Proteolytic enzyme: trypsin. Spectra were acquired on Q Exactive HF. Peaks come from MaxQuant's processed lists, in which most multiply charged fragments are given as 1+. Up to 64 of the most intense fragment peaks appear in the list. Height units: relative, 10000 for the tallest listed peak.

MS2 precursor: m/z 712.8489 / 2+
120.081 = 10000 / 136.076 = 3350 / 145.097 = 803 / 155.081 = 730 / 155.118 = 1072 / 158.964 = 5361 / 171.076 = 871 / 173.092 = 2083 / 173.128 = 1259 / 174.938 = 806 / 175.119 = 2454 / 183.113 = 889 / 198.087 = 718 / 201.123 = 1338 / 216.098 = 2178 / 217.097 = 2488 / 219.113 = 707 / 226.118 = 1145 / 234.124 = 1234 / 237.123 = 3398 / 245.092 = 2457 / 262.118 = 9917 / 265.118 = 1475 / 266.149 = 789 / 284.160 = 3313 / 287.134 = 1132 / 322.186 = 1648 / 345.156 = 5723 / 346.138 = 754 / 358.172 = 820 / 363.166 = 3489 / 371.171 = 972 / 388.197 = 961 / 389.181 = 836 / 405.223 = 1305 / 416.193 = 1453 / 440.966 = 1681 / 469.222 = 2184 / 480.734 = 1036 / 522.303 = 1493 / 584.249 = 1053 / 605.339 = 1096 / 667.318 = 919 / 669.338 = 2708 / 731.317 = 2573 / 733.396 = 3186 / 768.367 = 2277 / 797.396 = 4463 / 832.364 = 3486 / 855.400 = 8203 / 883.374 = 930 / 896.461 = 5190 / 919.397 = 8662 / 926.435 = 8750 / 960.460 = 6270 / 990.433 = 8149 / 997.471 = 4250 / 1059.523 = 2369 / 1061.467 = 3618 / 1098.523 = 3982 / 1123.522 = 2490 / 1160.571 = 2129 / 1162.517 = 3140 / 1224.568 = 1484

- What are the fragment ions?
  [(175.119, "y1+"), (322.186, "y2+"), (522.303, "y4+"), (669.338, "y5+"), (797.396, "y6+"), (960.460, "y7+"), (480.734, "y7++"), (1123.522, "y8+"), (1224.568, "y9+"), (201.123, "b2+"), (605.339, "y5-CH4SO+"), (733.396, "y6-CH4SO+"), (896.461, "y7-CH4SO+"), (1059.523, "y8-CH4SO+"), (1160.571, "y9-CH4SO+"), (183.113, "b2-H2O+"), (284.160, "b3-H2O+"), (173.128, "a2+"), (120.081, "imm(F)"), (136.076, "imm(Y)")]

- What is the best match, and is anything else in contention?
  LSTYYQM[Oxidation]SLFR
Probability correct: 0.99
Other candidates: none close

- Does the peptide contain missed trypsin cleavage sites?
  Zero missed sites.

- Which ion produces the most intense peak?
  The ion imm(F) accounts for m/z 120.081: the immonium ion of phenylalanine.